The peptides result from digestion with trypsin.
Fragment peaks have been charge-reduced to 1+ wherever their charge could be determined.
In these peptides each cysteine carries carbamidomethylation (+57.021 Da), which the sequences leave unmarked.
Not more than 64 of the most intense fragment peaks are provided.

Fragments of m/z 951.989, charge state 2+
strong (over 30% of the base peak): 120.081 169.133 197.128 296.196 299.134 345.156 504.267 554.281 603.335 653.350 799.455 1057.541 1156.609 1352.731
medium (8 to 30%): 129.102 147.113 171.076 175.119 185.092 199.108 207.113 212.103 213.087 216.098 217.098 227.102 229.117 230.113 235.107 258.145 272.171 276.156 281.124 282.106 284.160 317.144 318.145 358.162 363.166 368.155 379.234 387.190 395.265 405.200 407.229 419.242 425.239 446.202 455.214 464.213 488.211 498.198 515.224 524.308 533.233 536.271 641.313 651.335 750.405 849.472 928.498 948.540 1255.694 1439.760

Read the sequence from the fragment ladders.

The precursor at m/z 951.989, charge 2+, has a neutral mass of 1901.963 Da.

y fragments, read from the C-terminus, starting with one water and one proton (19.018):
y1 147.113: +128.095 = K
y2 276.156: +129.043 = E
y3 405.200: +129.044 = E
y4 504.267: +99.067 = V
y5 603.335: +99.068 = V
y7 799.455: +196.120 = a gap (could be P + V, in either order)
y8 928.498: +129.043 = E
y9 1057.541: +129.043 = E
y10 1156.609: +99.068 = V
y12 1352.731: +196.122 = a gap (could be P + V, in either order)
y13 1439.760: +87.029 = S
Delta mass, final y ion to intact peptide (MH+): 463.21 = residues left unassigned

From the N-terminus, the b series, with one proton (1.007) as its origin:
b2 235.107: +234.100 = a gap (could be A + Y, or F + S, or H + P, in either order)
b3 363.166: +128.059 = Q
b4 464.213: +101.047 = T

So far the sequence reads {234.100}QTS{196.122}VEE{196.120}VVEEK, with masses in place of the unread parts.

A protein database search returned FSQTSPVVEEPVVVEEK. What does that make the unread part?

FS weighs 234.100, for the gap of 234.100.
PV weighs 196.121, for the gap of 196.122.
PV weighs 196.121, for the gap of 196.120.
Peptide mass: 1901.962 Da (calculated).

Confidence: 99%
Fragment matches: Imm-F 120.081; y(1)-18 129.102; y(1) 147.113; int(PV-28) 169.133; int(SP) 185.092; int(PV) 197.128; int(EP-28) 199.108; a(2) 207.113; int(QT-18) 212.103; int(SQ) 216.098; b(2)-18 217.098; int(EP) 227.102; int(VE) 229.117; int(QT) 230.113; b(2) 235.107; y(2)-18 258.145; y(2) 276.156; int(SPV) 284.160; int(PVV) 296.196; int(SQT-18) 299.134; int(SQT) 317.144; b(3)-18 345.156; int(VEE) 358.162; b(3) 363.166; y(3)-18 387.190; int(PVVV) 395.265; y(3) 405.200; int(PVVE) 425.239; b(4)-18 446.202; int(VEEP) 455.214; b(4) 464.213; y(4) 504.267; int(PVVVE) 524.308; b(5)-18 533.233; int(PVVEE) 554.281; y(5) 603.335; int(PVVEEP) 651.335; int(PVVVEE) 653.350; y(7) 799.455; y(8) 928.498; y(9) 1057.541; y(10) 1156.609; y(12) 1352.731; y(13) 1439.760